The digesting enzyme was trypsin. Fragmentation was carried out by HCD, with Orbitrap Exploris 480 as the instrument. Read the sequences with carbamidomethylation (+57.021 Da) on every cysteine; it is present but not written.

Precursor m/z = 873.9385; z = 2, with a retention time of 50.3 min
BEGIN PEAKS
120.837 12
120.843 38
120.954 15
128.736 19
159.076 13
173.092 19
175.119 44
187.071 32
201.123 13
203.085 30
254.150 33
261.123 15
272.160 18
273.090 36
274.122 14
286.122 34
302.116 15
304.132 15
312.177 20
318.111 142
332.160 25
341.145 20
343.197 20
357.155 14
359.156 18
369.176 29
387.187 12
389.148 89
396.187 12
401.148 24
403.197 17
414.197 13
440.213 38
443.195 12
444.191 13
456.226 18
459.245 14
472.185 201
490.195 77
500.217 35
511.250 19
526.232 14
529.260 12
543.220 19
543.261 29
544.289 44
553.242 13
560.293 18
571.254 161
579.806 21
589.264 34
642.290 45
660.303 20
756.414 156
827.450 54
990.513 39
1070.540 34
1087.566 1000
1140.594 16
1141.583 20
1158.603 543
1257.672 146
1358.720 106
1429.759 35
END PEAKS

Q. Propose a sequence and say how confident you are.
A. DAMATVAPYAPVTFHR (confident)

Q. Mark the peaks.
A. 159.076 = a2, 173.092 = int. AT, 175.119 = y1, 187.071 = b2, 201.123 = int. TV, 203.085 = int. AM, 254.150 = int. ATV-H2O, 261.123 = int. PY, 272.160 = int. ATV, 274.122 = int. AMA, 286.122 = int. MAT-H2O, 304.132 = int. MAT, 312.177 = y2, 318.111 = b3, 332.160 = int. APY, 343.197 = int. ATVA, 389.148 = b4, 403.197 = int. MATV, 459.245 = y3, 472.185 = b5-H2O, 490.195 = b5, 543.261 = y4-NH3, 544.289 = y9^2+, 560.293 = y4, 571.254 = b6-H2O, 579.806 = y10^2+, 589.264 = b6, 642.290 = b7-H2O, 660.303 = b7, 756.414 = y6, 827.450 = y7, 990.513 = y8, 1070.540 = y9-NH3, 1087.566 = y9, 1140.594 = y10-H2O, 1141.583 = y10-NH3, 1158.603 = y10, 1257.672 = y11, 1358.720 = y12, 1429.759 = y13

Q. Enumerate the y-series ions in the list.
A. y1, y2, y3, y4, y6, y7, y8, y9, y10, y11, y12 and y13.

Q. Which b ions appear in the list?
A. b2, b3, b4, b5, b6 and b7.